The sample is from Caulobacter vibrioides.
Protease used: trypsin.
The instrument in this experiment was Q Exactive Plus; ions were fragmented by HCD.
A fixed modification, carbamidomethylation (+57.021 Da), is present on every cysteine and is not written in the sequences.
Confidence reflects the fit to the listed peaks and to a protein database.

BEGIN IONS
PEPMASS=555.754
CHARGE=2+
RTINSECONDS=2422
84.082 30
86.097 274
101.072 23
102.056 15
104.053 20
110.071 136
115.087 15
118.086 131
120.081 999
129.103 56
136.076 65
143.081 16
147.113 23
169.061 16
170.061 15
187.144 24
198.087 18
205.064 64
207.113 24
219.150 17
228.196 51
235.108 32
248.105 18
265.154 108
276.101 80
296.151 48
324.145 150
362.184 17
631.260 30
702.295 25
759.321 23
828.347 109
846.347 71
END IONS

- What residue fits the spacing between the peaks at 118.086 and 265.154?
  The gap comes to 147.068. The residue that fits is phenylalanine (F), residue mass 147.068.

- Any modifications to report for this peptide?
  No.

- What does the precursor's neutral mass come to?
  Using (m/z − 1.00728) × 2, the mass is 1109.493 Da.

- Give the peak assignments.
  118.086 (y1) | 265.154 (y2) | 324.145 (b2) | 631.260 (b5) | 702.295 (b6) | 759.321 (b7) | 846.347 (b8) | 828.347 (b8-H2O) | 296.151 (a2) | 207.113 (int SF-CO) | 235.108 (int SF) | 110.071 (immonium H) | 120.081 (immonium F) | 136.076 (immonium Y)

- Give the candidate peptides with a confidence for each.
  HWSYGAGSFV, 99%

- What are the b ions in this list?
  b2, b5, b6, b7 and b8.

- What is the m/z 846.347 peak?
  The signal at m/z 846.347 corresponds to b8, namely the first 8 residues (HWSYGAGS), charge 1+.

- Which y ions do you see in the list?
  y1 and y2.